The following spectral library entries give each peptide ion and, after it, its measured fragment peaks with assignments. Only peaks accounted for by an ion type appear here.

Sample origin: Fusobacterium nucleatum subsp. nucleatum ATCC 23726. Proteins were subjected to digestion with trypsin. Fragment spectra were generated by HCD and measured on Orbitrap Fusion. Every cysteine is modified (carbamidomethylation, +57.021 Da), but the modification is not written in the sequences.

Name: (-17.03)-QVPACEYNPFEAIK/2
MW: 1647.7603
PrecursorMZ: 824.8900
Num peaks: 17
136.076 68 imm. Y
147.113 60 y1+
260.198 30 y2+
308.161 36 b3+
329.129 60 int PAC
331.235 34 y3+
374.172 41 int PFE
445.209 64 int PFEA
458.172 54 int PACE
460.278 21 y4+
621.235 19 int PACEY
704.400 100 y6+
735.279 35 int PACEYN
818.444 40 y7+
981.506 45 y8+
1110.550 26 y9+
1270.585 23 y10+
P(correct): 0.99

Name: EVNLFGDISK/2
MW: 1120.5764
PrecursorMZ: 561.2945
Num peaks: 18
120.081 100 imm. F
129.102 63 y1-H2O+
130.086 18 y1-NH3+
147.113 37 y1+
200.140 24 int NL-CO
201.124 91 a2+
211.108 31 b2-H2O+
228.134 13 int NL
229.119 14 b2+
234.145 35 y2+
286.140 19 int GDI
320.124 28 int FGD
325.151 53 b3-H2O+
347.230 18 y3+
519.278 43 y5+
666.347 55 y6+
779.431 13 y7+
893.474 17 y8+
P(correct): 0.99

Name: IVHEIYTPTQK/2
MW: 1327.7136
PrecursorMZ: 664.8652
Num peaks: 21
129.102 33 y1-H2O+
130.086 16 y1-NH3+
136.076 100 imm. Y
147.113 28 y1+
185.165 14 a2+
239.114 9 int HE-CO
257.161 11 y2-H2O+
258.145 17 y2-NH3+
267.109 31 int HE
275.172 9 y2+
350.219 28 b3+
380.194 11 int HEI
455.263 10 y4-H2O+
473.273 43 y4+
479.262 24 b4+
558.789 19 y9++
574.321 12 y5+
592.347 9 b5+
737.385 14 y6+
850.468 16 y7+
979.510 16 y8+
P(correct): 0.99